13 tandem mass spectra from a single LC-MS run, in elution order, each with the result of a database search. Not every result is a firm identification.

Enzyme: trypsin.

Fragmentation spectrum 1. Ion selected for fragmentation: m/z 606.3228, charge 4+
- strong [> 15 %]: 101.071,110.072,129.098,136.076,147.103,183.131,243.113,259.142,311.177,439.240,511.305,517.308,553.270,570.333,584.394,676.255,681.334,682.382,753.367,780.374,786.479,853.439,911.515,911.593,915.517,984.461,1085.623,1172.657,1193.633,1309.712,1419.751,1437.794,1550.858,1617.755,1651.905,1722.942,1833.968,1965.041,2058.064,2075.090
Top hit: QTVQNQATLQHSGLESDKPLVK isolated at M+1 (90%)
Explained intensity: 43%
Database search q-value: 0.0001
Order not shown by the fragments: Q1-Q4, N5-Q6, L9-Q10, G13-L14, S16-K22
Fragment matches:
a1	101.071
imm. H	110.072
b5-H2O	553.270
b6-H2O	681.334
y7	786.479
y8	915.517
y10	1085.623
y11	1172.657
y12	1309.712
y13-H2O	1419.751
y14	1550.858
y15	1651.905
y16	1722.942
y17-NH3	1833.968
y18	1965.041
y19-H2O	2075.090

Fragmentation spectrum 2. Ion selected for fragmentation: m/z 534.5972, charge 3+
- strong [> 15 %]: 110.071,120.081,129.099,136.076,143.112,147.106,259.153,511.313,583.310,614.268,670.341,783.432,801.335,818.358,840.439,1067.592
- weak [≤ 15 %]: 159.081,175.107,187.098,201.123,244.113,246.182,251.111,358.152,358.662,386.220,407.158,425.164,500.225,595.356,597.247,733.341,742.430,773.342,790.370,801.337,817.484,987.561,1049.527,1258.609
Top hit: YGHAANFGISSSYVK isolated at M+1 (99%)
Explained intensity: 57%
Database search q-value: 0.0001
Order not shown by the fragments: Y1-H3, S11-Y13, V14-K15
Fragment matches:
imm. H	110.071
imm. F	120.081
imm. Y	136.076
internal IS	201.123
y2	246.182
b3	358.152
internal SSSY	425.164
b5	500.225
y5	583.310
b6-NH3	597.247
b6	614.268
y6	670.341
y7	783.432
b8-NH3	801.335
b8	818.358
y8	840.439

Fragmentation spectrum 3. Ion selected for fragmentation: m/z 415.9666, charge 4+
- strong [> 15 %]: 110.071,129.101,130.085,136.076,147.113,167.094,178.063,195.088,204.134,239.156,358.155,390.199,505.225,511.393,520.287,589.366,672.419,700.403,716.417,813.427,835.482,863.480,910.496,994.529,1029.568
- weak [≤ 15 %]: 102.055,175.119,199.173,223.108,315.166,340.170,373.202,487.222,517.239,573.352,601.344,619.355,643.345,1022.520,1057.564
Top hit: GHYVSLRPFVN[Deamidated]GEGK (90%)
Explained intensity: 62%
Order not shown by the fragments: G1-H2, V4-S5, L6-R7
Fragment matches:
imm. E	102.055
imm. H	110.071
y1-H2O	129.101
y1-NH3	130.085
imm. Y	136.076
y1	147.113
y3++	167.094
b2	195.088
y2	204.134
y3-H2O	315.166
b3	358.155
y10+++	373.202
y4	390.199
y5-H2O	487.222
y5	505.225
b9-H2O++	520.287
y12-H2O++	643.345
b7	813.427
b8	910.496
a9	1029.568
b9	1057.564

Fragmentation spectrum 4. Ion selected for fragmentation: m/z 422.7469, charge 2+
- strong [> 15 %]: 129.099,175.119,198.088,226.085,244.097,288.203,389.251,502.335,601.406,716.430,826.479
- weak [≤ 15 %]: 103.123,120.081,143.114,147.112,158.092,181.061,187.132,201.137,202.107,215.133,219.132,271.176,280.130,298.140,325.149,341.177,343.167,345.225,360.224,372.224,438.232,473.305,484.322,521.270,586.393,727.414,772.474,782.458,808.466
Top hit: QDVLTIR (99%)
Explained intensity: 60%
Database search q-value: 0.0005
Order not shown by the fragments: none
Fragment matches:
y1-NH3	158.092
y1	175.119
b2-H2O	226.085
y2-NH3	271.176
y2	288.203
b3-H2O	325.149
y3-NH3	372.224
y3	389.251
b4-H2O	438.232
y4-H2O	484.322
y4	502.335
y5	601.406
y6	716.430

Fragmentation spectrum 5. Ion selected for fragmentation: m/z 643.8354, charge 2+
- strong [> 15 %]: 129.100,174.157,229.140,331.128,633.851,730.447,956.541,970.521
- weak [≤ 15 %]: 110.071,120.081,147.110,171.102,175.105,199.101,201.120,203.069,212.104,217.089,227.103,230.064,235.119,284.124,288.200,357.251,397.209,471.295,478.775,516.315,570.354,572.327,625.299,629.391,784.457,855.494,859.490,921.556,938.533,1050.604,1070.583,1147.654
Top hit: SDIDADVVNPLK isolated at M+1 (90%)
Explained intensity: 15%
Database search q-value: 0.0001
Order not shown by the fragments: S1-D2, D6-V7, P10-L11
Fragment matches:
y1	147.110
b2	203.069
y3	357.251
y4	471.295
y5	570.354
y7	784.457
y8	855.494
y9	970.521

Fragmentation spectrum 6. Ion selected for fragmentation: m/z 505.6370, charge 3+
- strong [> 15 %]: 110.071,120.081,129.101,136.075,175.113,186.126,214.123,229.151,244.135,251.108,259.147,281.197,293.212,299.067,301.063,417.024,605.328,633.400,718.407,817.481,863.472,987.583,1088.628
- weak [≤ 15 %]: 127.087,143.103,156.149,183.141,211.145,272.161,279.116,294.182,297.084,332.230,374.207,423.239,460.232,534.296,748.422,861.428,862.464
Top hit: NVIVTGIVLASDGKK isolated at M+1 (99%)
Explained intensity: 36%
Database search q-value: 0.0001
Order not shown by the fragments: N1-V4, G6-I7, S11-D12, G13-K15
Fragment matches:
y1-H2O	129.101
a2	186.126
internal TGI	272.161
y3	332.230
y5	534.296
y6	605.328
y7	718.407
y8	817.481
y10	987.583
y11	1088.628

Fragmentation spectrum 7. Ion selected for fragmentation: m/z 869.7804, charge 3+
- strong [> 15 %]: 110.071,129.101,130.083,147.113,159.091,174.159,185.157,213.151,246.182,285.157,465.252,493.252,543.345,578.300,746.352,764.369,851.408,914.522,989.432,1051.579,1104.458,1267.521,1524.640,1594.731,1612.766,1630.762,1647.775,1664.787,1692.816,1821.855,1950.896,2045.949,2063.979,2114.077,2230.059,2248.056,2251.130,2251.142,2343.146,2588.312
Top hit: VANAHGVDTTFTNNLHEELPSLVK isolated at M+1 (98%)
Explained intensity: 57%
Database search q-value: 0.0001
Order not shown by the fragments: V1-N3, G6-D8, T9-L15, P20-S21
Fragment matches:
imm. H	110.071
y1-H2O	129.101
y1	147.113
y2	246.182
b3	285.157
b5	493.252
y5	543.345
b8-H2O	746.352
b8	764.369
y8	914.522
y9	1051.579
b16	1692.816
b17	1821.855
b18	1950.896
b19-H2O	2045.949
b19	2063.979
y19	2114.077
b21-H2O	2230.059
b21	2248.056
y20	2251.130
b22-H2O	2343.146

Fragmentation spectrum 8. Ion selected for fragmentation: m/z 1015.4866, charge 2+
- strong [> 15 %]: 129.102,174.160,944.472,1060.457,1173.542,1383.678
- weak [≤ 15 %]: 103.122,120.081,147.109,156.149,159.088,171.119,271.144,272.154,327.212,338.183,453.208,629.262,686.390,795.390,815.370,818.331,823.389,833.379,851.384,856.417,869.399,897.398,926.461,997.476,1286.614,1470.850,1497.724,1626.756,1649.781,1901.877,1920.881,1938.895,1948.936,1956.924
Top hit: IGTMENPIIIESYDDYR isolated at M+1 (99%)
Explained intensity: 26%
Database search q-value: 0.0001
Order not shown by the fragments: I1-M4, I10-E11, S12-D14, Y16-R17
Fragment matches:
y2	338.183
y3	453.208
b6-NH3	629.262
y6	818.331
b8	856.417
y8	1060.457
y9	1173.542
y10	1286.614
y11	1383.678
y12	1497.724
y13	1626.756

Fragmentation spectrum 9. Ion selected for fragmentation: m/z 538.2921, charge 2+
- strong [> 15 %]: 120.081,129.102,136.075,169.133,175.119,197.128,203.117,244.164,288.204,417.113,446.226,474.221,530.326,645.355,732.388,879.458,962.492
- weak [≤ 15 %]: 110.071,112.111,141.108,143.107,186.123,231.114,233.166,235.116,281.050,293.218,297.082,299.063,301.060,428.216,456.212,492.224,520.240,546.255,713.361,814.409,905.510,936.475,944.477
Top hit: [Delta:H(2)C(2)]-LGFSDIELR (75%)
Fragment matches:
a1	112.111
imm. F	120.081
a2	169.133
y1	175.119
b2	197.128
y2	288.204
y4	530.326
b5	546.255
y5	645.355
y6	732.388
y7	879.458
y8	936.475

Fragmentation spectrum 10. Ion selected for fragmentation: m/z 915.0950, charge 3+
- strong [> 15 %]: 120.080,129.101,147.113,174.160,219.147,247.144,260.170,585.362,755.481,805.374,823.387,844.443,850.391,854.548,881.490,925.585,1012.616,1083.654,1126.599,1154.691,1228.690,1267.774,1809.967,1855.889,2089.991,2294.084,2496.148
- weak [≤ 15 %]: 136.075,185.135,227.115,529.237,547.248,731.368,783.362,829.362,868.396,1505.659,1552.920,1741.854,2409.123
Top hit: VFSN[Deamidated]GFAYNYWEHPELSDPEVLK isolated at M+1 (85%)
Explained intensity: 34%
Order not shown by the fragments: V1-F2, G5-F6, A7-Y8, Y10-H13, P14-D18, P19-L22
Fragment matches:
imm. F	120.080
imm. Y	136.075
y1	147.113
a2	219.147
b2	247.144
y5	585.362
y10	1126.599
y14	1741.854
y15	1855.889
y17	2089.991
y19	2294.084
y20	2409.123
y21	2496.148

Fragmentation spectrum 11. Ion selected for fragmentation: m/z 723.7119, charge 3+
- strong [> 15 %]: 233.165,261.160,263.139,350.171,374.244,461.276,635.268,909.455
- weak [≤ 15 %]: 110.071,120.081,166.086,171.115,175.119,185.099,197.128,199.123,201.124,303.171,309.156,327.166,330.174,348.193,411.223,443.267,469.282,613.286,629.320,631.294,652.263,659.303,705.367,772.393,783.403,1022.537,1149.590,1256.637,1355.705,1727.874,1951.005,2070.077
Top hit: PTQLEELVSFLHSDQPAVR isolated at M+3 (90%)
Explained intensity: 18%
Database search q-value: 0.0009
Order not shown by the fragments: P1-Q3, L4-L7, S9-F10, S13-V18
Fragment matches:
imm. H	110.071
imm. F	120.081
a2	171.115
y1	175.119
b3-H2O	309.156
b3	327.166
y7	772.393
y8	909.455
y9	1022.537
y11	1256.637
y12	1355.705
y17-NH3	1951.005

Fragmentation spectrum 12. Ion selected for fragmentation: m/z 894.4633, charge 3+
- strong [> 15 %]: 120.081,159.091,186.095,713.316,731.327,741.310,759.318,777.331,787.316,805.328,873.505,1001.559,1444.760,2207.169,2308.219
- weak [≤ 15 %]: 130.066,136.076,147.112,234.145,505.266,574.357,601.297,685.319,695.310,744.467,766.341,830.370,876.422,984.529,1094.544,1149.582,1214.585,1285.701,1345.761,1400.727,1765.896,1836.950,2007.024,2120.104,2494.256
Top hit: ANWTSLAVAHDLN[Deamidated]GNLQEAVNLLSK isolated at M+2 (90%)
Explained intensity: 35%
Order not shown by the fragments: A1-N2, A7-V8, H10-L12, G14-L16, A19-V20, N21-L23
Fragment matches:
y1	147.112
imm. W	159.091
y2	234.145
y5	574.357
y7	744.467
y8	873.505
y9-NH3	984.529
y9	1001.559
y12	1285.701
y13	1400.727
y16	1765.896
y17	1836.950
y19	2007.024
y20	2120.104
y21	2207.169
y22	2308.219
y23	2494.256

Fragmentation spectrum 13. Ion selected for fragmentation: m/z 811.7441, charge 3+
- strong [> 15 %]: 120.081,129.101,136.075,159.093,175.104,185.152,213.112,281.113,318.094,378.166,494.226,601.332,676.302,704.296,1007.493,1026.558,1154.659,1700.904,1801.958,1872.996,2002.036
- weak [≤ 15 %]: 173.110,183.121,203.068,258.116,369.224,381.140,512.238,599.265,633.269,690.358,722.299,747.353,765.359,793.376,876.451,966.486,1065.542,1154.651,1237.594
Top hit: SDDLEATWNFVKPGIDQILDR isolated at M+1 (90%)
Explained intensity: 34%
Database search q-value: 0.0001
Order not shown by the fragments: S1-D2, W8-V11, P13-R21
Fragment matches:
imm. F	120.081
imm. W	159.093
b2	203.068
b3	318.094
y9	1026.558
y10	1154.651
y14	1700.904
y15	1801.958
y16	1872.996
y17	2002.036